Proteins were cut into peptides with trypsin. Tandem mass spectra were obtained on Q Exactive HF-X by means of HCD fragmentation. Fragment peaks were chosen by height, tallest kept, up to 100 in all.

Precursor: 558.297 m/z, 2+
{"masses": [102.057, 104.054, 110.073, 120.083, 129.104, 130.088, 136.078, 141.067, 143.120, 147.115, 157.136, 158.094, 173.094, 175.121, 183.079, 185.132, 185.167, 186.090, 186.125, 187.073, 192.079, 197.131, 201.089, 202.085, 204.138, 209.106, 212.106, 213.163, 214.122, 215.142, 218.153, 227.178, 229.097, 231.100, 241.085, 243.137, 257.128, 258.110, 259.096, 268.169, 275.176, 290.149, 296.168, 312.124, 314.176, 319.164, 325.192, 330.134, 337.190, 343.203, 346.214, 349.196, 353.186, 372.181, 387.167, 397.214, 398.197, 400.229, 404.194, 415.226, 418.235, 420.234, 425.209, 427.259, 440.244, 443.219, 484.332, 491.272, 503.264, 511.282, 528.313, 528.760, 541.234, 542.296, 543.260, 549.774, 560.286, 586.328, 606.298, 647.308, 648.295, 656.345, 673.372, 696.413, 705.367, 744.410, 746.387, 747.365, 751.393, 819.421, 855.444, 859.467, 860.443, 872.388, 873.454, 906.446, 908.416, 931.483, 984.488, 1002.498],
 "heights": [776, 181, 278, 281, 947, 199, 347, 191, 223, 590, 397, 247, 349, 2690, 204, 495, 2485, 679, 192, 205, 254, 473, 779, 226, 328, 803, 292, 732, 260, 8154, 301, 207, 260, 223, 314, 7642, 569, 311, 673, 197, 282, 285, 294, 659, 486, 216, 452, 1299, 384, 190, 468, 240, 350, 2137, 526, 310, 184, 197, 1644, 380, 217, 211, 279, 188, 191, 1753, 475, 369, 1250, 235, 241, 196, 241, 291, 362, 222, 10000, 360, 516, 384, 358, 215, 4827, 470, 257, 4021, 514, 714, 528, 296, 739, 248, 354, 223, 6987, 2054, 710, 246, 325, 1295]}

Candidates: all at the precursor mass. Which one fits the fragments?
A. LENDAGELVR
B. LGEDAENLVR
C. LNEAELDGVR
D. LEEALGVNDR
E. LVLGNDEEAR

LEEALGVNDR, option D. In terms of matched b and y ions, the counts are 4 for A, 2 for B, 2 for C, 13 for D and 3 for E.

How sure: almost certain
Identified fragments: 102.057 imm E; 157.136 int(AL-CO); 158.094 y1-NH3; 173.094 int(EA-CO); 175.121 y1; 183.079 int(EA-H2O); 185.132 int(AL); 186.125 int(VN-CO); 201.089 int(EA); 214.122 int(VN); 215.142 a2; 231.100 int(EE-CO); 241.085 int(EE-H2O); 243.137 b2; 259.096 int(EE); 290.149 y2; 312.124 int(EEA-H2O); 314.176 int(EAL); 330.134 int(EEA); 337.190 y6 2+; 372.181 b3; 387.167 y3-NH3; 404.194 y3; 415.226 a4; 425.209 b4-H2O; 443.219 b4; 503.264 y4; 543.260 y5-NH3; 560.286 y5; 656.345 y6-NH3; 673.372 y6; 744.410 y7; 855.444 y8-H2O; 873.454 y8; 984.488 y9-H2O; 1002.498 y9